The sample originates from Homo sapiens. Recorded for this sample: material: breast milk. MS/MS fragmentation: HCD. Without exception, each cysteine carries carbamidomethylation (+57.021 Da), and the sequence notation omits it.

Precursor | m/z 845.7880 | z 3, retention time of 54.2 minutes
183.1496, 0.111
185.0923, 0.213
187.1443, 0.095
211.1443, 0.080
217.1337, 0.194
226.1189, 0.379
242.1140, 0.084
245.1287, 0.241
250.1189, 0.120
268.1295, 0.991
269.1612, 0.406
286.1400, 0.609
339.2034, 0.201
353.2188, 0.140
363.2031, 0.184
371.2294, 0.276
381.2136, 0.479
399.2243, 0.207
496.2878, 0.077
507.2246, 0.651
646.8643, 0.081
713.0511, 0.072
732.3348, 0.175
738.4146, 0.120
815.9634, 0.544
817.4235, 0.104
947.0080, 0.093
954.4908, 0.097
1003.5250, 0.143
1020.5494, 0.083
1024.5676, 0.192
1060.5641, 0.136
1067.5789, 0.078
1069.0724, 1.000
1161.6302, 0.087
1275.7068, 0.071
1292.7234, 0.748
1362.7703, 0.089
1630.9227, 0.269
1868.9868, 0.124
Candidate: SPTIPFFDPQIPKLTDLENLHL
Conf.: confident
Molecular formula: C119H183N27O34
Precursor mass error: +0.0 ppm
Share of listed intensity explained: 85%
Cleavages seen: 11 of 21
Species: Homo sapiens
Neutral mass: 2534.342 Da
Stretches of unproven order: S1-P2, P5-F6, F7-D8, P9-I11, P12-K13, T15-D16, L17-E18, N19-L20, H21-L22
Fragment annotation: int(IP-CO) = 183.1496 | b(2) = 185.0923 | int(IP) = 211.1443 | int(PF-CO) = 217.1337 | int(PQ) = 226.1189 | int(PF) = 245.1287 | b(3)-H2O = 268.1295 | y(2) = 269.1612 | b(3) = 286.1400 | int(PQI) = 339.2034 | a(4) = 371.2294 | b(4)-H2O = 381.2136 | b(4) = 399.2243 | y(4) = 496.2878 | int(PFFD) = 507.2246 | y(11) 2+ = 646.8643 | int(PFFDPQ) = 732.3348 | y(6) = 738.4146 | y(14) 2+ = 815.9634 | y(16) 2+ = 947.0080 | y(8) = 954.4908 | y(18)-NH3 2+ = 1060.5641 | y(9) = 1067.5789 | y(18) 2+ = 1069.0724 | y(11)-NH3 = 1275.7068 | y(11) = 1292.7234 | y(14) = 1630.9227